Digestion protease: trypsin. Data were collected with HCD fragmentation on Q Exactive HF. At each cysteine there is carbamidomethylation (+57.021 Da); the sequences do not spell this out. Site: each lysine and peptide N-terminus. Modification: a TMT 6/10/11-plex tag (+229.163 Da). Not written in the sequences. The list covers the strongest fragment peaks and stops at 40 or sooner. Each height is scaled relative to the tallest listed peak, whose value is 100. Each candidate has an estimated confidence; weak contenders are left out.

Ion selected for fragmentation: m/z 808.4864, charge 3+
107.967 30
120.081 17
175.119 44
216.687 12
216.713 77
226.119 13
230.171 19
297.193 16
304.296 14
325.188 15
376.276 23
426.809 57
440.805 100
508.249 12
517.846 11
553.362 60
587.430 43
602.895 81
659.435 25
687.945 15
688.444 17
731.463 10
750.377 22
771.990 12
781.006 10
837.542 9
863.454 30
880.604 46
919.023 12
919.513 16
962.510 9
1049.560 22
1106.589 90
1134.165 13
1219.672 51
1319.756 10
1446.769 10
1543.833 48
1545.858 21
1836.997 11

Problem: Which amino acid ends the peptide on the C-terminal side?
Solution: Residue: arginine (R).

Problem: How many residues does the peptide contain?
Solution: The peptide has 19 residues.

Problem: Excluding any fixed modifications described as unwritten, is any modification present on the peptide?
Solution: Negative.

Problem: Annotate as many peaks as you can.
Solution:
- 175.119: y1 +R
- 508.249: y4 +FAD
- 750.377: y6 +LE
- 863.454: y7 +I
- 1049.560: y9 +SV
- 1106.589: y10 +G
- 1219.672: y11 +I
- 1543.833: y15
- 1836.997: y18 +PPV
- 919.023: y18++
- 587.430: b1 +K
- 880.604: b4 +PPV
- 440.805: b4++
- 517.846: b6++ +PG
- 553.362: b7++ +A
- 602.895: b8++ +V
- 659.435: b9++ +I
- 687.945: b10++ +G
- 731.463: b11++ +S
- 781.006: b12++ +V
- 837.542: b13++ +I
- 771.990: b12-H2O++
- 226.119: int. PGA
- 325.188: int. VPGA
- 120.081: imm F
- 230.171: cleaved tag
- 688.444: b10++ isotope

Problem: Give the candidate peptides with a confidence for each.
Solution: KPPVPGAVIGSVILEFADR, 99%

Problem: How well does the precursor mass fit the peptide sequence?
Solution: The theoretical m/z is 808.4857, which gives an error of +0.8 ppm.